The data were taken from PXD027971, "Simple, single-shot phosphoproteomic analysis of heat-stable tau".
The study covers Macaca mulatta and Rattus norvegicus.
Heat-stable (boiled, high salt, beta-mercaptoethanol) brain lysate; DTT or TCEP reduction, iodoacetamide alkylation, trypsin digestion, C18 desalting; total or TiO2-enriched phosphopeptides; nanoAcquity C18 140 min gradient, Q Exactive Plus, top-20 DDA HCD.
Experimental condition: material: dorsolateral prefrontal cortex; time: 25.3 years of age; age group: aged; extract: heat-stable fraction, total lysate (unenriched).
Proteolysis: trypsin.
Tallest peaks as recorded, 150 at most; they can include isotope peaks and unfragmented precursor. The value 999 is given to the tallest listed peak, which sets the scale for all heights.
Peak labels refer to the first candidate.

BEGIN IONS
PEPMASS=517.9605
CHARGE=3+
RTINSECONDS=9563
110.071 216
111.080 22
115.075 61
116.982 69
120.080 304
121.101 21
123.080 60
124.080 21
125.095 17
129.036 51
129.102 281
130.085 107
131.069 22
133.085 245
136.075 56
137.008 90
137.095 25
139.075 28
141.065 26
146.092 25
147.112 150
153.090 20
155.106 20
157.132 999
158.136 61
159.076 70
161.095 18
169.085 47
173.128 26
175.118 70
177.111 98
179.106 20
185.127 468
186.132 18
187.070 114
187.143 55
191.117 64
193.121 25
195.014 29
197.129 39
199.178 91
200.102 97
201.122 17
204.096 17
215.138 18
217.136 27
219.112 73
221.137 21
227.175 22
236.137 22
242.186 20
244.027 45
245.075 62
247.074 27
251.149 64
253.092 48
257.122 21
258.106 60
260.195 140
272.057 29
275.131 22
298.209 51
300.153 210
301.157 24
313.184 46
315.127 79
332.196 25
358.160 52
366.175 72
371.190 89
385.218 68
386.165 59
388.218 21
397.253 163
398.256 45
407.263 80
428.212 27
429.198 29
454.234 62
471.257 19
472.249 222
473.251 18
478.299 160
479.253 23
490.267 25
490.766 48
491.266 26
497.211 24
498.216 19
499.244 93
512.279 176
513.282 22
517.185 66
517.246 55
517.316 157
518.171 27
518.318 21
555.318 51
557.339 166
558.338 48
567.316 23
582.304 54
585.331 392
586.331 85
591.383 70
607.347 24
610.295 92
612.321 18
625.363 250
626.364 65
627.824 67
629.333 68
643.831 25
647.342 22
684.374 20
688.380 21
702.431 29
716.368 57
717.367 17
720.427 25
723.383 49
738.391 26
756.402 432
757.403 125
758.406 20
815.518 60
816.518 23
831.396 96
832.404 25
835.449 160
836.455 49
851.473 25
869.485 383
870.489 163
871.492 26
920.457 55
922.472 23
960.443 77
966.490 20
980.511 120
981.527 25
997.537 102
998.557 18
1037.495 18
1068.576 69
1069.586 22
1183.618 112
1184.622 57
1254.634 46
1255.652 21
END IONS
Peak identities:
147.11: y1 +K
260.20: y2 +L
397.25: y3 +H
512.28: y4 +D
625.36: y5 +L
313.18: y5++
756.40: y6 +M
869.49: y7 +L
997.54: y8 +Q
1068.58: y9 +A
1254.63: y11 +AD
627.82: y11++
185.13: b2 +AL
298.21: b3 +L
129.10: y1-H2O
130.09: y1-NH3
242.19: y2-H2O
607.35: y5-H2O
738.39: y6-H2O
851.47: y7-H2O
980.51: y8-NH3
490.27: y8-H2O++
490.77: y8-NH3++
157.13: a2
159.08: internal AD-CO
187.07: internal AD
199.18: internal LL-CO
200.10: internal AQ
227.18: internal LL
251.15: internal HL
253.09: internal DH
258.11: internal ADA
300.15: internal LAD
315.13: internal DAQ
366.18: internal LDH
371.19: internal LADA
386.17: internal ADAQ
428.21: internal DAQL
497.21: internal MLDH
110.07: immonium H
158.14: a2 iso1
186.13: b2 iso1
301.16: internal LAD iso1
398.26: y3 iso1
491.27: y8-NH3++ iso1
513.28: y4 iso1
626.36: y5 iso1
757.40: y6 iso1
758.41: y6 iso2
870.49: y7 iso1
871.49: y7 iso2
1069.59: y9 iso1
Assignment: ALLADAQLMLDHLK
ID confidence: 0.70
Alternatives: ALLADAQIMLDHLK (0.20)
I/L variants: identical fragment masses.
Precursor neutral mass: 1550.860 Da